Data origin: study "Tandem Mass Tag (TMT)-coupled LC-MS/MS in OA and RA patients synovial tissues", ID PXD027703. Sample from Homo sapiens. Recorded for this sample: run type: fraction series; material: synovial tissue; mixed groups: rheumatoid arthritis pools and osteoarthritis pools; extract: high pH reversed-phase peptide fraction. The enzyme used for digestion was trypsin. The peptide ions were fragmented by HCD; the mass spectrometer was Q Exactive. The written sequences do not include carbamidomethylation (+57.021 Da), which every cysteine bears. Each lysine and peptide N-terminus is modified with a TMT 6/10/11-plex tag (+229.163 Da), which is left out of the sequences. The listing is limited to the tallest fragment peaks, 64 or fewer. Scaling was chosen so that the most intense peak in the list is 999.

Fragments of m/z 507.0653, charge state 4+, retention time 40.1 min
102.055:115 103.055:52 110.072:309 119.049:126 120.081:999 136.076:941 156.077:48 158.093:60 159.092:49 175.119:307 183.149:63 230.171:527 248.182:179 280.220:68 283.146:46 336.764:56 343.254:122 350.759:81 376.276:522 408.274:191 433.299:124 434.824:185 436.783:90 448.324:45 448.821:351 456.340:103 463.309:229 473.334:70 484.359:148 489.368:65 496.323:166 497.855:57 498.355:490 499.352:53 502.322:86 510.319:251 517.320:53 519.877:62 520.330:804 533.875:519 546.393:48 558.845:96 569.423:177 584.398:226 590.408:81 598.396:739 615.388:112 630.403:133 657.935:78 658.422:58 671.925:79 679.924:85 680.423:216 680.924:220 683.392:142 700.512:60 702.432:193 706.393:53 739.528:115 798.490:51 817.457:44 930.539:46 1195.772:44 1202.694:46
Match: LKPVVAEFYGSK (very high, 99%)
PTMs: only the fixed ones; Precursor mass error: +2.1 ppm; Intensity explained: 57%; Bonds covered: 10 of 11; Protein: Serotransferrin (TF, P02787); Location: 96-107; Protein's organism: Homo sapiens; Neutral mass: 2024.232 Da; Cleavage: one end was not made by the enzyme
Fragment assignments: 102.06: E immonium, 120.08: F immonium, 136.08: Y immonium, 230.17: intact tag, 343.25: b(1), 350.76: b(2)++, 376.28: y(1), 448.82: b(4)++, 463.31: y(2), 498.36: b(5)++, 502.32: y(3)-H2O, 520.33: y(3), 533.88: b(6)++, 598.40: b(7)++, 671.93: b(8)++, 683.39: y(4), 700.51: b(2), 1195.77: b(7)